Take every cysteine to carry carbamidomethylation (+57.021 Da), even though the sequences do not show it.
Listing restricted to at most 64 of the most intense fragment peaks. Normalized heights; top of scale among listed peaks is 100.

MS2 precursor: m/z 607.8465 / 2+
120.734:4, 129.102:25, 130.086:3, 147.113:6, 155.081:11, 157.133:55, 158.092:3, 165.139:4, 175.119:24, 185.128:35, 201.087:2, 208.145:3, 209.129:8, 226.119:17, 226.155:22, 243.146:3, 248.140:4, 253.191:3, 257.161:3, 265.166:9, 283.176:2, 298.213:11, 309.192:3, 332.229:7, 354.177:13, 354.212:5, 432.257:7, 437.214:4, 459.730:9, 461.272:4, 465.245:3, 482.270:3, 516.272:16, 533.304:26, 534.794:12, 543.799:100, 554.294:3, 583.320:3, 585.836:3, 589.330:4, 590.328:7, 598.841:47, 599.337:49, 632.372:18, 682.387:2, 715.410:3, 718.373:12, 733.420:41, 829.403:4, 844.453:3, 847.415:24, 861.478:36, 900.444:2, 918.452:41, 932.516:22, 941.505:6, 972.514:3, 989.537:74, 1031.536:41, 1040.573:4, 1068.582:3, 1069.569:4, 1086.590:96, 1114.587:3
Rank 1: KPGAQTVTSAVR (confident, 99%)
Cleavages seen: 10 of 11; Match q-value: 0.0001; From protein: GTP cyclohydrolase 1 (folE, A0A857DJC2); Protein positions: 158-169; Taxon: Dehalobacter restrictus; Residues whose order the peaks leave open: S9-A10
Fragment ions:
- 155.081: internal-PG
- 158.092: y1-NH3
- 175.119: y1
- 208.145: b2-H2O
- 209.129: b2-NH3
- 226.119: internal-PGA
- 226.155: b2
- 257.161: y2-NH3
- 265.166: b3-H2O
- 283.176: b3
- 354.177: internal-PGAQ
- 354.212: b4
- 432.257: y4
- 465.245: b5-NH3
- 482.270: b5
- 533.304: y5
- 534.794: y11-H2O^2+
- 543.799: y11^2+
- 554.294: internal-PGAQTV
- 583.320: b6
- 598.841: parent-H2O^2+
- 599.337: parent-NH3^2+
- 632.372: y6
- 682.387: b7
- 715.410: y7-H2O
- 733.420: y7
- 844.453: y8-NH3
- 861.478: y8
- 932.516: y9
- 941.505: b10
- 972.514: y10-NH3
- 989.537: y10
- 1040.573: b11
- 1068.582: y11-H2O
- 1069.569: y11-NH3
- 1086.590: y11

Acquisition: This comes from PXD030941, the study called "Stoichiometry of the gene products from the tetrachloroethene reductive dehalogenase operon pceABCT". Species sampled: Dehalobacter restrictus. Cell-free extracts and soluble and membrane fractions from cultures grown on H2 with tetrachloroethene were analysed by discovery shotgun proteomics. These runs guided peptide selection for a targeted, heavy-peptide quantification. Cleaved with trypsin. Peptides were fragmented with HCD and the spectra were recorded on Orbitrap Exploris 480.